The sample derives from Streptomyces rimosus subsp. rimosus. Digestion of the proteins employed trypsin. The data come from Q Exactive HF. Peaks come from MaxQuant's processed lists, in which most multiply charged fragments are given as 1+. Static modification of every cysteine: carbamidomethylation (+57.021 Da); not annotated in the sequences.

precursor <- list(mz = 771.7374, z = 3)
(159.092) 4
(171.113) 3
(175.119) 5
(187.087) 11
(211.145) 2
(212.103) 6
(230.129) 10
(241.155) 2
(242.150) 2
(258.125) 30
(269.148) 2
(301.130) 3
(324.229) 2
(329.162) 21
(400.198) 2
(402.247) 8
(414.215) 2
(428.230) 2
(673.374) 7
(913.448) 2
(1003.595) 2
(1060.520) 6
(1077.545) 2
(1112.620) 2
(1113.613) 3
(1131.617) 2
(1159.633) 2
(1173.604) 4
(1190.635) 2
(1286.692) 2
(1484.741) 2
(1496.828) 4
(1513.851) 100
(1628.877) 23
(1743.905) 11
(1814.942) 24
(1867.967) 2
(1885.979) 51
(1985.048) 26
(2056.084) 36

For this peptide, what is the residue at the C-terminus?
It is arginine (R).

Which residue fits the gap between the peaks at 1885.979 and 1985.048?
Gap of 99.069 observed, consistent with residue mass 99.068 for valine (V).

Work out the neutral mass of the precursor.
Neutral mass = 3 × (m/z − 1.00728) = 2312.190 Da.

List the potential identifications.
AWAVAADDPLLLFAADRDQVR, almost certain

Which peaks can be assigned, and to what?
- 159.092: W immonium
- 171.113: int AV
- 175.119: y1
- 211.145: int PL
- 230.129: a2
- 242.150: int AVA
- 258.125: b2
- 324.229: int PLL
- 329.162: b3
- 400.198: int RDQ
- 402.247: y3
- 428.230: b4
- 673.374: y5
- 913.448: y8-NH3
- 1060.520: y9-NH3
- 1077.545: y9
- 1173.604: y10-NH3
- 1190.635: y10
- 1286.692: y11-NH3
- 1496.828: y13-NH3
- 1513.851: y13
- 1628.877: y14
- 1743.905: y15
- 1814.942: y16
- 1867.967: y17-H2O
- 1885.979: y17
- 1985.048: y18
- 2056.084: y19